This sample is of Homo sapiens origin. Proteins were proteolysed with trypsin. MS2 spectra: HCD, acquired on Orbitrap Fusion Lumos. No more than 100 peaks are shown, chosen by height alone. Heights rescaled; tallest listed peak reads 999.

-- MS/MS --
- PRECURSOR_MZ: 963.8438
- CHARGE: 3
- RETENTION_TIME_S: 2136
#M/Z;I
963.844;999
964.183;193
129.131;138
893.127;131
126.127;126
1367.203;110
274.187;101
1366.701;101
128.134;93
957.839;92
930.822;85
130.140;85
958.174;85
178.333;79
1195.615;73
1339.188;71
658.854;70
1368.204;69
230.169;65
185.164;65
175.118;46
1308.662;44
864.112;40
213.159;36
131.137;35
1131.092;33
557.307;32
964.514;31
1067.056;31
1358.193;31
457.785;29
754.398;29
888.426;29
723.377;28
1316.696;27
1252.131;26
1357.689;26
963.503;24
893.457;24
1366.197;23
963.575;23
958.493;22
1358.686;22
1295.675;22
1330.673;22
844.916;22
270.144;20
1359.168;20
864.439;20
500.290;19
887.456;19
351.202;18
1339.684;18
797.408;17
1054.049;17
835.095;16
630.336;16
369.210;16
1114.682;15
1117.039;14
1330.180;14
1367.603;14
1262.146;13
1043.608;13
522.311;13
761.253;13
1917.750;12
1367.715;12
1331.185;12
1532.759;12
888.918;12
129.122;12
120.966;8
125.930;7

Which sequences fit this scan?
- VLSSIEQK(+229.16)SNEEGSEEK(+229.16)GPEVR [0.99]

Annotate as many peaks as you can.
126.127 -> tag reporter, 128.134 -> tag reporter, 129.131 -> tag reporter, 130.140 -> tag reporter, 131.137 -> tag reporter, 175.118 -> y_1+, 185.164 -> a_2+, 213.159 -> b_2+, 230.169 -> whole tag, 274.187 -> y_2+, 369.210 -> b_4-H2O+, 457.785 -> y_6++, 500.290 -> y_4+, 522.311 -> y_7++, 557.307 -> y_5+, 630.336 -> y_9++, 658.854 -> y_10++, 723.377 -> y_11++, 844.916 -> y_13++, 864.112 -> y_19+++, 888.426 -> y_14++, 893.127 -> y_20+++, 893.457 -> y_20+++ isotope, 930.822 -> y_21+++, 957.839 -> precursor-H2O+++, 958.174 -> precursor-H2O+++ isotope, 963.844 -> precursor+++, 964.183 -> precursor+++ isotope, 964.514 -> precursor+++ 2nd isotope, 1043.608 -> y_7+, 1067.056 -> y_15++, 1114.682 -> b_8+, 1131.092 -> y_16++, 1195.615 -> b_18++, 1252.131 -> y_18++, 1295.675 -> y_19++, 1308.662 -> b_20++, 1316.696 -> y_10+, 1330.180 -> y_20-H2O++, 1330.673 -> y_20-H2O++ isotope, 1331.185 -> y_20-H2O++ 2nd isotope, 1339.188 -> y_20++, 1339.684 -> y_20++ isotope